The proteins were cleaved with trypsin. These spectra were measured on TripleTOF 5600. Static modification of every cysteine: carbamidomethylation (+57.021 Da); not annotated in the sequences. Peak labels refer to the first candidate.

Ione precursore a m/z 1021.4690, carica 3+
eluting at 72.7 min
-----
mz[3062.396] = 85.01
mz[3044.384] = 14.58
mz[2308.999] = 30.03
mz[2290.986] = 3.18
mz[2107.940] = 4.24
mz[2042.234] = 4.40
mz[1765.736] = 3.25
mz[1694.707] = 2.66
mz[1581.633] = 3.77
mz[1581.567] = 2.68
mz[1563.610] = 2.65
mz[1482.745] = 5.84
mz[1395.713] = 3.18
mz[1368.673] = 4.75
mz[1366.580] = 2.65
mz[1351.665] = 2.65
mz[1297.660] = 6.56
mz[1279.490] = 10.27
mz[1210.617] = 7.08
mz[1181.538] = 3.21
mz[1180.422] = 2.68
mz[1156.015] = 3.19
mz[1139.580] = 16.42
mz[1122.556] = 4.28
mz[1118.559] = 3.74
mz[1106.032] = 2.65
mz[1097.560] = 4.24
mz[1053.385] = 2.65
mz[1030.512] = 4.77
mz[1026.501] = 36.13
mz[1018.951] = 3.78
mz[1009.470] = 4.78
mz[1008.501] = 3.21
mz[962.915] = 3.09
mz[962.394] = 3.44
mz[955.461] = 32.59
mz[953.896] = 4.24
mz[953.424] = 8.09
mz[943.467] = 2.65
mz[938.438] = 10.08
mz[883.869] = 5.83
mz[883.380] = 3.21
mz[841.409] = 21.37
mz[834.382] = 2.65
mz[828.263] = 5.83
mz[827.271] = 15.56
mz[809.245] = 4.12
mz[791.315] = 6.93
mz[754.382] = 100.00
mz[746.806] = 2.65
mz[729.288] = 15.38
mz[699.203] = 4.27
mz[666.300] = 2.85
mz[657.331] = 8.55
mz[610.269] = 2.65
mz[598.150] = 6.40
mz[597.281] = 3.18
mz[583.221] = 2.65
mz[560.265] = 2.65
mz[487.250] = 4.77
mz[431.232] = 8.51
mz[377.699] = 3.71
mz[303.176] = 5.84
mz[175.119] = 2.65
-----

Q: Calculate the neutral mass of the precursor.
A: From (m/z − 1.00728) × 3 we get 3061.385 Da.

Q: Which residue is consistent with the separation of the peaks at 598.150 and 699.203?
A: The difference is 101.053, which corresponds to threonine (T), residue mass 101.048.

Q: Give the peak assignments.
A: 175.119 y1 +R, 303.176 y2 +Q, 431.232 y3 +Q, 657.331 y5 +PE, 754.382 y6 +P, 377.699 y6(2+), 841.409 y7 +S, 955.461 y8 +N, 1026.501 y9 +A, 1139.580 y10 +L, 1210.617 y11 +A, 1297.660 y12 +S, 1368.673 y13 +A, 1118.559 y22(2+), 598.150 b5, 699.203 b6 +T, 827.271 b8 +GA, 1180.422 b11 +PQQ, 1279.490 b12 +V, 1581.633 b16, 1694.707 b17 +L, 1765.736 b18 +A, 2107.940 b22, 2308.999 b24 +NS, 938.438 y8-NH3, 1008.501 y9-H2O, 1009.470 y9-NH3, 1122.556 y10-NH3, 1351.665 y13-NH3, 729.288 b8-H3PO4, 809.245 b8-H2O, 1181.538 b12-H3PO4, 1563.610 b16-H2O, 2290.986 b24-H2O, 3062.396 p

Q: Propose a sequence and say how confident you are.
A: M[Oxidation]T[Phospho]PGDTGAPQQVSSGALASALANSPPEQQR (95%)

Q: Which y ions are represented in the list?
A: y1, y2, y3, y5, y6, y7, y8, y9, y10, y11, y12, y13 and y22.

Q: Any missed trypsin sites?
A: None present.

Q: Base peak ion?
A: The peak at m/z 754.382 is y6: the last 6 residues (PPEQQR), charge 1+.

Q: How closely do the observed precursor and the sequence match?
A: Referenced to the computed m/z of 1021.4677, the error is +1.3 ppm.